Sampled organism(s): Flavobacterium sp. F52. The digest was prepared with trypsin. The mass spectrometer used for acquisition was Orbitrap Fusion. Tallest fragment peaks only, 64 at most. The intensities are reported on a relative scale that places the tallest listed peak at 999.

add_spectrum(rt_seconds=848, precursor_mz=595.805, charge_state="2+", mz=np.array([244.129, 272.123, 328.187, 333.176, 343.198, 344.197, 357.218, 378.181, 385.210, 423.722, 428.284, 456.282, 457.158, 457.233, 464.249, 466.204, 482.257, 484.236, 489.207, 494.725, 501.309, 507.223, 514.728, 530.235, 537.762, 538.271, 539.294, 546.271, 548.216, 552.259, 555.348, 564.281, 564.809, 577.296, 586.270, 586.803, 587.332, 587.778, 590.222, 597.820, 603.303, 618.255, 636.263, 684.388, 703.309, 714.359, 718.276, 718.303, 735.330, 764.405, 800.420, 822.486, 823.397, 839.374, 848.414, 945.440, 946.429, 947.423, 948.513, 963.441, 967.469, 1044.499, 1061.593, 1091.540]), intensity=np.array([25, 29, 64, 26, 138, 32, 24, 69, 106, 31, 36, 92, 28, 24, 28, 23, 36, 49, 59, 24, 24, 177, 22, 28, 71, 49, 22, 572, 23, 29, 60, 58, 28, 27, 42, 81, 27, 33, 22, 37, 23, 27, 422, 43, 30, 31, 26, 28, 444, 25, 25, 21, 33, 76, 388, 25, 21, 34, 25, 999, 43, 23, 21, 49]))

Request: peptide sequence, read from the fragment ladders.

Precursor m/z 595.805 at 2+ works out to 1189.595 Da neutral mass.

y ladder, read from the C-terminal end, beginning with water plus a proton (19.018):
y ion 378.181: +359.163 = residues left unassigned
y ion 507.223: +129.042 = E
y ion 636.263: +129.040 = E
y ion 735.330: +99.067 = V
y ion 848.414: +113.084 = L/I
y ion 963.441: +115.027 = D
y ion 1091.540: +128.099 = K
Step from the last y ion to MH+: 99.06 = V

b series | from N-terminus | start H+ (1.007):
b ion 343.198: +342.191 = a gap that could be R + W
b ion 456.282: +113.084 = L/I
b ion 555.348: +99.066 = V
b ion 684.388: +129.040 = E
b ion 1044.499: +360.111 = residues left unassigned
End of the b ladder to MH+ - H2O: 128.09 = K

b 1044.499 plus y 378.181 differs from the neutral mass plus two protons by 231.07 = a gap that could be A + C(+57.02)

So far the sequence reads VKDLVEE[gap 231.07]K, with masses in place of the unread parts. Any L could be I.

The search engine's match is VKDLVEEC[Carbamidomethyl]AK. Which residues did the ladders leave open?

C[Carbamidomethyl]A weighs 231.068, for the gap of 231.07.
The peptide's calculated mass is 1189.601 Da.

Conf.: secure, 99%
Identified fragments:
244.129 → internal KD
328.187 → internal DLV
343.198 → b3
378.181 → y3
428.284 → a4
456.282 → b4
489.207 → y4-H2O
507.223 → y4
537.762 → y9-NH3++
546.271 → y9++
555.348 → b5
586.803 → prec-H2O++
618.255 → y5-H2O
636.263 → y5
684.388 → b6
718.303 → y6-NH3
735.330 → y6
848.414 → y7
945.440 → y8-H2O
963.441 → y8
1044.499 → b9
1091.540 → y9